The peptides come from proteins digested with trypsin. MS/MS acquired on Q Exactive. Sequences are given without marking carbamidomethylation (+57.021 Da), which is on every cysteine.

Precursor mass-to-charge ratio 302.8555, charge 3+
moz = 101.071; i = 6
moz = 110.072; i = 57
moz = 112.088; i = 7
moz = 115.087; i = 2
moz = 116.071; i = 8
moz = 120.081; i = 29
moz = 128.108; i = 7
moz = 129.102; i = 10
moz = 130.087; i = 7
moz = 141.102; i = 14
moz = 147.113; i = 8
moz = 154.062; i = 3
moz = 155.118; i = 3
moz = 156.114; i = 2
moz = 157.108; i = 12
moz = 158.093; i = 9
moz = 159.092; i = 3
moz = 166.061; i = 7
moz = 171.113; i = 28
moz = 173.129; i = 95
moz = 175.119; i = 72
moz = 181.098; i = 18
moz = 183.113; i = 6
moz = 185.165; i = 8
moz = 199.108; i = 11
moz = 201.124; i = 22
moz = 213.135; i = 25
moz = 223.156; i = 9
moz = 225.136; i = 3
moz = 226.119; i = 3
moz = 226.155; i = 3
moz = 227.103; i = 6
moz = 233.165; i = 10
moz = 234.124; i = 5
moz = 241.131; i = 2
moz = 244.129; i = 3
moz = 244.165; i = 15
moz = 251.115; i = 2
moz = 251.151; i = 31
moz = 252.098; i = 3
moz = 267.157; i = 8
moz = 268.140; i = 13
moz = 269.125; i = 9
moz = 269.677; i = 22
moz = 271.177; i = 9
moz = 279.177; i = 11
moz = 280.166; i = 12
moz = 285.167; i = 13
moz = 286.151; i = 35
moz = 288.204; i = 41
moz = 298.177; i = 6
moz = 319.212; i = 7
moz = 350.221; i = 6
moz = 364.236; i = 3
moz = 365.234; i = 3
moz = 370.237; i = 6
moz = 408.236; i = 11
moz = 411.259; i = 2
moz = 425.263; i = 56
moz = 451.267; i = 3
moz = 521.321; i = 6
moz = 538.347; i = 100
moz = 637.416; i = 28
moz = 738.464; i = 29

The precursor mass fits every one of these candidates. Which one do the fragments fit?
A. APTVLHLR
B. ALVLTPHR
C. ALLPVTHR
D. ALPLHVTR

A

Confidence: 99%
Interpreted peaks:
- immonium H, 110.072
- immonium R-NH3, 112.088
- a2, 141.102
- y1-H2O, 157.108
- y1-NH3, 158.093
- internal PT-CO, 171.113
- internal TV-CO, 173.129
- y1, 175.119
- internal PT-H2O, 181.098
- internal TV-H2O, 183.113
- internal PT, 199.108
- internal TV, 201.124
- y3 2+, 213.135
- internal LH-CO, 223.156
- internal LH, 251.151
- y4 2+, 269.677
- y2-NH3, 271.177
- y7 3+, 279.177
- internal PTV-H2O, 280.166
- y2, 288.204
- internal PTV, 298.177
- y5 2+, 319.212
- internal VLH, 350.221
- internal LHL, 364.236
- y3-NH3, 408.236
- internal PTVL, 411.259
- y3, 425.263
- internal TVLH, 451.267
- y4-NH3, 521.321
- y4, 538.347
- y5, 637.416
- y6, 738.464